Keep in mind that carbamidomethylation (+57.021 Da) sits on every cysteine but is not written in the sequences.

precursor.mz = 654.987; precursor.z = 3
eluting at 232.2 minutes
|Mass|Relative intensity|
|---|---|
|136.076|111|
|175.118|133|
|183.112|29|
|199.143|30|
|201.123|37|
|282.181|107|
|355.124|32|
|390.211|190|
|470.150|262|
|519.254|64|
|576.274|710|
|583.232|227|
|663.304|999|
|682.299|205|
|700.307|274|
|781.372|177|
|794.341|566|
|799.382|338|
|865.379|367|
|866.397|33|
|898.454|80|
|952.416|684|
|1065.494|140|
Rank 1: EAGDDLVVVLSAMSGETNR (confidence 99%)
PTMs: none
Chemical formula: C80H135N23O32S
Calculated monoisotopic mass: 1961.9364 Da
Bonds covered: 11 of 18
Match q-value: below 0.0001
Protein: Aspartate kinase (PP_4473, Q88EI9)
Protein positions: 31-49
Taxon: Pseudomonas putida
Neutral mass: 1961.939 Da
Ion assignments: 175.118 is y1, 390.211 is y3, 519.254 is y4, 576.274 is y5, 663.304 is y6, 794.341 is y7, 865.379 is y8, 952.416 is y9, 1065.494 is y10, 700.307 is b7, 799.382 is b8, 898.454 is b9, 355.124 is b4-H2O, 470.150 is b5-H2O, 583.232 is b6-H2O, 682.299 is b7-H2O, 781.372 is b8-H2O, 183.112 is internal-LS-H2O, 199.143 is internal-VV, 201.123 is internal-LS

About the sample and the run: Taxonomy: Pseudomonas putida KT2440. Conditions of this sample: strain: PaW85 (KT2440 isogenic); material: whole cells; genotype: rluA deletion; medium: M9 glucose + casamino acids; time: mid-log phase. Digested with trypsin. Analysis was carried out on LTQ Orbitrap XL.